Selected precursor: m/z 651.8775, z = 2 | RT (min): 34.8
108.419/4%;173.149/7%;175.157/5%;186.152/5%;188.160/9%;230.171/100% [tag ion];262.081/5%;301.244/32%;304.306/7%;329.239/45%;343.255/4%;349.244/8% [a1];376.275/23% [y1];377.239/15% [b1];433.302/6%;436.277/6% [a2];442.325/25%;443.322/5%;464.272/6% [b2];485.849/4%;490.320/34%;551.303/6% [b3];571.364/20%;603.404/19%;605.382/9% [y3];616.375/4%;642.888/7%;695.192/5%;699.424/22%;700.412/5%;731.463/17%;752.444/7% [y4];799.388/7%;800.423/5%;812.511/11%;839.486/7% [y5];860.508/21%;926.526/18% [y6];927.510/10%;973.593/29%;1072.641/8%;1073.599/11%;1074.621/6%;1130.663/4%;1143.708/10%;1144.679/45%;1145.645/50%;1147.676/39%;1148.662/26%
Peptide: (+229.16)-FSSFTQK(+229.16)
P(correct): 90%
Formula: C55[13C]8H97N11[15N]2O16; Error: +1.5 ppm; Intensity explained: 26%; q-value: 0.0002; Neutral mass: 1301.740 Da

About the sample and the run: The material is from Rattus norvegicus. Recorded for this sample: material: adenohypophysis; multiplexed conditions: negative control and GnRH (gonadorelin) treated. The proteins were cleaved with trypsin. Instrument: Q Exactive HF, HCD.